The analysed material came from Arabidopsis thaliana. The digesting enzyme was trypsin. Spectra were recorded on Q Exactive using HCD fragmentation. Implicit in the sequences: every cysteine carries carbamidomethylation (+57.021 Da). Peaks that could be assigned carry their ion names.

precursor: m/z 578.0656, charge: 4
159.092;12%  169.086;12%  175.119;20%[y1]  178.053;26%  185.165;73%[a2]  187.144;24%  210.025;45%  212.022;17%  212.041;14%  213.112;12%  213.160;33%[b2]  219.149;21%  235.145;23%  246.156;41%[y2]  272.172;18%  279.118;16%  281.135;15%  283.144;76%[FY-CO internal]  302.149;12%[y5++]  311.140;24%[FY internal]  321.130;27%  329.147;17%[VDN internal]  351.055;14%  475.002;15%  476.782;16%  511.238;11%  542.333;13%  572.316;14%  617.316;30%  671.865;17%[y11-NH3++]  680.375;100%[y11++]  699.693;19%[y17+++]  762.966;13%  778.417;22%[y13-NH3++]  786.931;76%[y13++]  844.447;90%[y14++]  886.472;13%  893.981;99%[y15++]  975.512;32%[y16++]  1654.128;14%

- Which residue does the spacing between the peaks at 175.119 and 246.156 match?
  Gap: 71.037 | Match: alanine (A) | Residue mass: 71.037

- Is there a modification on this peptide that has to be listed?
  No.

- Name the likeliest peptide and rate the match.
  IVFYVDNVPIRVYKNNEAR [very strong, 99%]

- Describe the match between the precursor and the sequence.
  theoretical_mz=578.0655; error=+0.2 ppm.

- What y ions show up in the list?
  y1, y2, y5, y11, y13, y14, y15, y16 and y17.

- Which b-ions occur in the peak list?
  b2.

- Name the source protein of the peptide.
  Probable xyloglucan endotransglucosylase/hydrolase protein 7 (XTH7, Q8LER3), residues 163 to 181; number of other genes with the same peptide: 2.